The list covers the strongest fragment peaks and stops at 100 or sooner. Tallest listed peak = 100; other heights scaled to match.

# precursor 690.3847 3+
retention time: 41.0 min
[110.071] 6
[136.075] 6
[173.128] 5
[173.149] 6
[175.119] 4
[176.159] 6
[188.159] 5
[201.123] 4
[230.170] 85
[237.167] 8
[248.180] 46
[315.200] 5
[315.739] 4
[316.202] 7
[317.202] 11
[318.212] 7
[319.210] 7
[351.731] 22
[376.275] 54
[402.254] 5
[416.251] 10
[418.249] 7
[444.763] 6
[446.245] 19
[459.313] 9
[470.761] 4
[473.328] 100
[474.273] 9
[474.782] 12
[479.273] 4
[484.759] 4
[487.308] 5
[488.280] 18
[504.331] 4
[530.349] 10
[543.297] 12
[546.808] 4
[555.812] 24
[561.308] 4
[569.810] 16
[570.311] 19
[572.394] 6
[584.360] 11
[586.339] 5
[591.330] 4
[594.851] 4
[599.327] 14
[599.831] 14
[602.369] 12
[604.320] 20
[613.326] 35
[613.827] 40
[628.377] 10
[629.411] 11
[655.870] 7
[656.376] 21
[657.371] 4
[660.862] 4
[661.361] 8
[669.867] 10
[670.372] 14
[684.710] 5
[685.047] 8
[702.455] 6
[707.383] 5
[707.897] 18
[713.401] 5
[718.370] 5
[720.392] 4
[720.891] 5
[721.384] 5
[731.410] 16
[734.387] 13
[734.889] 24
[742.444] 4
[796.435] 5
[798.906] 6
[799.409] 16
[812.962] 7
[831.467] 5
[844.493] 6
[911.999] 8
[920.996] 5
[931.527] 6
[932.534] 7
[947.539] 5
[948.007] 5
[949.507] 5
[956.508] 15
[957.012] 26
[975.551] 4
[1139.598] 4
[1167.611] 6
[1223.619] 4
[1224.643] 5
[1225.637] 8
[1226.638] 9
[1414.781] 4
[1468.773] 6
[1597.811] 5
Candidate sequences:
#1 (tmt)-K(tmt)DEGSYSLEEPK(tmt): 99%
Modifications: a TMT 6/10/11-plex tag on the N-terminus, a TMT 6/10/11-plex tag on K1 and a TMT 6/10/11-plex tag on K12 | Formula: C83[13C]12H152N17[15N]3O30 | Calculated mass: 2068.1297 Da | Matched intensity: 51% | Cleavages seen: 10 of 11 | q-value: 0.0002 | Stretches of unproven order: K1-D2
What each peak is:
  136.075 imm Y
  230.170 tag ion
  237.167 y2 2+
  351.731 b2 2+
  376.275 y1
  416.251 b3 2+
  444.763 b4 2+
  473.328 y2
  479.273 b5-H2O 2+
  488.280 b5 2+
  569.810 b6 2+
  570.311 b6 2+ M+1
  584.360 y3-H2O
  602.369 y3
  604.320 b7-H2O 2+
  613.326 b7 2+
  613.827 b7 2+ M+1
  660.862 b8-H2O 2+
  669.867 b8 2+
  670.372 b8 2+ M+1
  684.710 p-NH3 3+
  685.047 p-NH3 3+ M+1
  702.455 b2
  713.401 y4-H2O
  731.410 y4
  734.387 b9 2+
  798.906 b10 2+
  844.493 y5
  931.527 y6
  932.534 y6 M+1
  975.551 b5
  1225.637 b7
  1226.638 b7 M+1

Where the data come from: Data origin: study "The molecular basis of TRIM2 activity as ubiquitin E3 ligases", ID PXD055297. Species listed for the study: Homo sapiens and Mus musculus. The sample: method: TMT isobaric labelling, high pH reversed-phase fractionation, nanoLC-MS/MS DDA; fraction: fraction 10. Peptides were generated by digestion with trypsin. Fragmentation mode: HCD.